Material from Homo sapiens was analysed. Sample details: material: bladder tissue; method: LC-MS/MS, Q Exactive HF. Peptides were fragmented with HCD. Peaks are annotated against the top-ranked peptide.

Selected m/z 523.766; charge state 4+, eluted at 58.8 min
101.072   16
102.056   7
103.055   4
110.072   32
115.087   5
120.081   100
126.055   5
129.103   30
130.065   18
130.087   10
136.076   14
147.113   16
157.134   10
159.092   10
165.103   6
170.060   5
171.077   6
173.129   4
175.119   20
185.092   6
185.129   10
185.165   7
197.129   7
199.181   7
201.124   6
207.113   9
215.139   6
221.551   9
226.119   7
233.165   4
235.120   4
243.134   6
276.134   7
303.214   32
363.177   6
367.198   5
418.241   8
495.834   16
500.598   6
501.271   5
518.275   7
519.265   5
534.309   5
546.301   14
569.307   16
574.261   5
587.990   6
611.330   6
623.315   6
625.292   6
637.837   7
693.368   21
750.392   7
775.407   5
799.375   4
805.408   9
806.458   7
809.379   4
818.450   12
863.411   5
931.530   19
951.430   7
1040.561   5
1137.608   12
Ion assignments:
y_1	175.119
y_2	303.214
y_3	418.241
y_4	546.301
y_5	693.368
y_6	806.458
y_8	1040.561
y_9	1137.608
y_9^2	569.307
y_10^2	637.837
y_12^2	750.392
y_12^3	500.598
b_5-H2O	574.261
b_7-H2O	799.375
a_1	101.072
precursor-NH3^4	519.265
internal PS	185.092
internal PQ	226.119
internal HP	235.120
internal FQ	276.134
internal PQH	363.177
imm H	110.072
imm F	120.081
Hits:
  QSFQTPQHPSFLFQDKR isolated at M+1: 0.90
Calculated monoisotopic mass: 2090.0334 Da; Taxon: Homo sapiens; Measured neutral mass: 2091.035 Da (M+1 peak); Order taken from the database: Q1-T5, P6-Q7, S10-F11